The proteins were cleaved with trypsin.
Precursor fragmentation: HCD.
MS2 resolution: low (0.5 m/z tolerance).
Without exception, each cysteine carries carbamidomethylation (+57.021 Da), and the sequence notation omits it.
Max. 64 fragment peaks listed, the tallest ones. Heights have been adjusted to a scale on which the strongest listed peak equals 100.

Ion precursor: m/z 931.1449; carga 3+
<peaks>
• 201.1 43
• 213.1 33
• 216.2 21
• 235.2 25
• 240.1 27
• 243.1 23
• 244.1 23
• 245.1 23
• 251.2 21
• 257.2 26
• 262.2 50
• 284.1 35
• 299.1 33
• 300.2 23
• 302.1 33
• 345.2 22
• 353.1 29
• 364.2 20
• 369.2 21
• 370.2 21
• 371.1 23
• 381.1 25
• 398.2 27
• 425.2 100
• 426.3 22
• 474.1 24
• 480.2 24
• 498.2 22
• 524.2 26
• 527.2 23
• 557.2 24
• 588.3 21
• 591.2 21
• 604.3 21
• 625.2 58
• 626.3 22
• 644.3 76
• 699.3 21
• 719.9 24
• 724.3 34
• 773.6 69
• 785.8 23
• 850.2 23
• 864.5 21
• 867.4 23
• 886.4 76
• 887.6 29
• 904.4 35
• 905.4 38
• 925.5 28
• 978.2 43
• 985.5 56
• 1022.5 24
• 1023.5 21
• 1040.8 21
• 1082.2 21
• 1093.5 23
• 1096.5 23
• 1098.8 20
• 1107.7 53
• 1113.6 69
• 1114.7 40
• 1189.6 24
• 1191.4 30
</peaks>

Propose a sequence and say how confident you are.
SLYSKDELRDVYQTAGQLVTVYDK (98%)

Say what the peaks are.
b2 = 201.1; y3^2 = 213.1; y2 = 262.2; b3 = 364.2; y3 = 425.2; y3 M+1 = 426.3; y4 = 524.2; y5 = 625.2; y5 M+1 = 626.3; y6 = 724.3; y22^3 = 864.5; precursor-H2O^3 = 925.5; b17^2 = 978.2; y17^2 = 985.5; y9 = 1022.5; y10 = 1093.5; b10-H2O = 1189.6